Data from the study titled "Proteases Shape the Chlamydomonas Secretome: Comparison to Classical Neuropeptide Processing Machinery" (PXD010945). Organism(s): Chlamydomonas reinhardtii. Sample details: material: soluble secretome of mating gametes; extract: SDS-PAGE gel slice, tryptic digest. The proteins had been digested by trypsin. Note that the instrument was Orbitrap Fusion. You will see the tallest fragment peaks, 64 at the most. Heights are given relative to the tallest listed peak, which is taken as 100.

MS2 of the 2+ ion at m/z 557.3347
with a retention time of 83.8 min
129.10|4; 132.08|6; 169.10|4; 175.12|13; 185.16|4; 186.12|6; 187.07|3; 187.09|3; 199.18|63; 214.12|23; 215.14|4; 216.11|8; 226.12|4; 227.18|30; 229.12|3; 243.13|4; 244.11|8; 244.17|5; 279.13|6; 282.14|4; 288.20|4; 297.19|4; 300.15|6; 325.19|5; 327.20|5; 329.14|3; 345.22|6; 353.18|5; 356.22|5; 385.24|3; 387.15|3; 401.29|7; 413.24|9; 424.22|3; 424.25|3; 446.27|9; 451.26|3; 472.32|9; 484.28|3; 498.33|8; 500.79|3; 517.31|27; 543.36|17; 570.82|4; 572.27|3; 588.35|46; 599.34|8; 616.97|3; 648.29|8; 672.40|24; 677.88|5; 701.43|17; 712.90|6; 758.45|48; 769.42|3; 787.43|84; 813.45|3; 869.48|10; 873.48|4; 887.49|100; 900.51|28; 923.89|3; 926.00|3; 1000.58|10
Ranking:
1. LLEGLAATGLR - firm
PTMs: none
Molecular formula: C49H88N14O15
Calculated monoisotopic mass: 1112.6554 Da
Intensity explained: 55%
Backbone bonds with an ion: 10 of 10
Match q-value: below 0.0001
Source protein: tRNA (guanine(26)-N(2))-dimethyltransferase (CHLRE_10g422000v5, A0A2K3D992)
Position in protein: 100-110
Species: Chlamydomonas reinhardtii
Neutral mass: 1112.655 Da
Order not fixed by the main ion series: none
Peaks accounted for:
175.12 → y1
187.07 → internal-EG
199.18 → a2
215.14 → internal-LE-CO
227.18 → b2
243.13 → internal-LE
282.14 → internal-LEG-H2O
288.20 → y2
300.15 → internal-LEG
345.22 → y3
356.22 → b3
385.24 → a4
413.24 → b4
446.27 → y4
500.79 → y10^2
517.31 → y5
588.35 → y6
701.43 → y7
758.45 → y8
869.48 → y9-H2O
887.49 → y9
1000.58 → y10